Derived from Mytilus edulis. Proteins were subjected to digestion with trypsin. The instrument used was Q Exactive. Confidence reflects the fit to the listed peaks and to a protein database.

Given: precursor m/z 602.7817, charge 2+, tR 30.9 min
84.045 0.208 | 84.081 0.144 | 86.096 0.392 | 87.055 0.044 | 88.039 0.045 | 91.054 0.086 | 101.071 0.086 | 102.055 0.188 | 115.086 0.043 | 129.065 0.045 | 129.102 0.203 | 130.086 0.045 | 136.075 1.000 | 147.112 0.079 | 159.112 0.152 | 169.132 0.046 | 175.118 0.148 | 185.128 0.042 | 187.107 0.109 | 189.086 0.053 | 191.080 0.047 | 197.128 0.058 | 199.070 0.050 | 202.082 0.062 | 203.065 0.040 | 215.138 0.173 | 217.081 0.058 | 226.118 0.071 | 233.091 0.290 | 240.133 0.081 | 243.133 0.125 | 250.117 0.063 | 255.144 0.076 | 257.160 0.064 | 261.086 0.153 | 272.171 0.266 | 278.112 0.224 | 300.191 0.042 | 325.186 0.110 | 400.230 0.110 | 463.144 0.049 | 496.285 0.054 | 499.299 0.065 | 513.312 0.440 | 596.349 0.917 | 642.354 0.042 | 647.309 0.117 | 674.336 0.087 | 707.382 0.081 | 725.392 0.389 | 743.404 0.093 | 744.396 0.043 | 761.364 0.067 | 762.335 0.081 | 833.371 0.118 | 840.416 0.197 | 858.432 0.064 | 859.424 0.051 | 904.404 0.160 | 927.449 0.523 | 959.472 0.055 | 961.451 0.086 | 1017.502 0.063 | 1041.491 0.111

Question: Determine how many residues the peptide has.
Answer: The peptide is 10 residues long.

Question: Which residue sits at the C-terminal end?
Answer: Residue: arginine (R).

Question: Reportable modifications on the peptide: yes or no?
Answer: No, none.

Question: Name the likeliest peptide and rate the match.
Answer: {"YNSDEPVQPR": "confident"}

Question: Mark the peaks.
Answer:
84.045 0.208 [imm(E-H2O)] | 84.081 0.144 [n/a] | 86.096 0.392 [n/a] | 87.055 0.044 [imm(N)] | 88.039 0.045 [imm(D)] | 91.054 0.086 [n/a] | 101.071 0.086 [imm(Q)] | 102.055 0.188 [imm(E)] | 115.086 0.043 [n/a] | 129.065 0.045 [n/a] | 129.102 0.203 [n/a] | 130.086 0.045 [n/a] | 136.075 1.000 [imm(Y)] | 147.112 0.079 [n/a] | 159.112 0.152 [n/a] | 169.132 0.046 [int(PV-CO)] | 175.118 0.148 [y1] | 185.128 0.042 [n/a] | 187.107 0.109 [n/a] | 189.086 0.053 [n/a] | 191.080 0.047 [n/a] | 197.128 0.058 [int(PV)] | 199.070 0.050 [n/a] | 202.082 0.062 [int(NS)] | 203.065 0.040 [int(SD)] | 215.138 0.173 [n/a] | 217.081 0.058 [n/a] | 226.118 0.071 [int(QP)] | 233.091 0.290 [n/a] | 240.133 0.081 [n/a] | 243.133 0.125 [n/a] | 250.117 0.063 [a2] | 255.144 0.076 [y2-NH3] | 257.160 0.064 [n/a] | 261.086 0.153 [b2-NH3] | 272.171 0.266 [y2] | 278.112 0.224 [b2] | 300.191 0.042 [n/a] | 325.186 0.110 [int(PVQ)] | 400.230 0.110 [y3] | 463.144 0.049 [b4-NH3] | 496.285 0.054 [n/a] | 499.299 0.065 [y4] | 513.312 0.440 [n/a] | 596.349 0.917 [y5] | 642.354 0.042 [n/a] | 647.309 0.117 [n/a] | 674.336 0.087 [n/a] | 707.382 0.081 [y6-H2O] | 725.392 0.389 [y6] | 743.404 0.093 [n/a] | 744.396 0.043 [n/a] | 761.364 0.067 [n/a] | 762.335 0.081 [n/a] | 833.371 0.118 [n/a] | 840.416 0.197 [y7] | 858.432 0.064 [n/a] | 859.424 0.051 [n/a] | 904.404 0.160 [n/a] | 927.449 0.523 [y8] | 959.472 0.055 [n/a] | 961.451 0.086 [n/a] | 1017.502 0.063 [n/a] | 1041.491 0.111 [y9]